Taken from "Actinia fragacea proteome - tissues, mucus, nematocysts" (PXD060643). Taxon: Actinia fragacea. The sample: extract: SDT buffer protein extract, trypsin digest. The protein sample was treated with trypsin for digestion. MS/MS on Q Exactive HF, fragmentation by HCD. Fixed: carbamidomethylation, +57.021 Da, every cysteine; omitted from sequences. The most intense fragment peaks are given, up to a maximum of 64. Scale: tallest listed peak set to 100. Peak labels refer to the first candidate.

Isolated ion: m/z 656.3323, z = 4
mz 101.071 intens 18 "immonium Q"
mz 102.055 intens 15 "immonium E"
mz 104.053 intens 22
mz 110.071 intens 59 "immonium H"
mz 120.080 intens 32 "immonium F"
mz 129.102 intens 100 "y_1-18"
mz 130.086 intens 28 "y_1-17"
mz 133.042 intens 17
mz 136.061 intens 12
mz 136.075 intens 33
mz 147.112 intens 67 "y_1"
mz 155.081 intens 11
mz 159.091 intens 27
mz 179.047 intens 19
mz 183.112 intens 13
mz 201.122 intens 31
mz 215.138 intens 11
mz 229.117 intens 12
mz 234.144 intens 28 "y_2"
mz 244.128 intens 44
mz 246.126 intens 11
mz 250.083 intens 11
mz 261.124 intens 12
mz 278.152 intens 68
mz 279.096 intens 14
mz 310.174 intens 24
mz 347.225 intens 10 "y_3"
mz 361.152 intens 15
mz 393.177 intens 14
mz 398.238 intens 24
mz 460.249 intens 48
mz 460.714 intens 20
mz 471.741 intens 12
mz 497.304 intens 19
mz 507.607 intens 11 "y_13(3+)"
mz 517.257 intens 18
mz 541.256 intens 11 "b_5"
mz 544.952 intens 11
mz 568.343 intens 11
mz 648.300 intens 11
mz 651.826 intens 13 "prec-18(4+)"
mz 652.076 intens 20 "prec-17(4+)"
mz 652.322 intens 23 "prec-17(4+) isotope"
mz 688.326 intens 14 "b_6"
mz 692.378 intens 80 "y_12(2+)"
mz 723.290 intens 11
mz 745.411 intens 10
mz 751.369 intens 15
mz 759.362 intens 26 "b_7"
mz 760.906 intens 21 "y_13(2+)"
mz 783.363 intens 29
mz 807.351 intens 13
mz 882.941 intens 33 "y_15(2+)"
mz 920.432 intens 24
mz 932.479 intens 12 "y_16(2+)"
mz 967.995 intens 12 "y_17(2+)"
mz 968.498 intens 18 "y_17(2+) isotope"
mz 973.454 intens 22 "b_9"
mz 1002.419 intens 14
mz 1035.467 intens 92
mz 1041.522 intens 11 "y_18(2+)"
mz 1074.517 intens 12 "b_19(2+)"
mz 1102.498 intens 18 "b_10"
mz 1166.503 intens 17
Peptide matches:
- KGPEEFAVDEHPRPQSTLEQLSK	near certain, 99%
Calculated mass: 2621.3085 Da | Intensity explained: 47% | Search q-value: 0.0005 | Precursor neutral mass: 2621.300 Da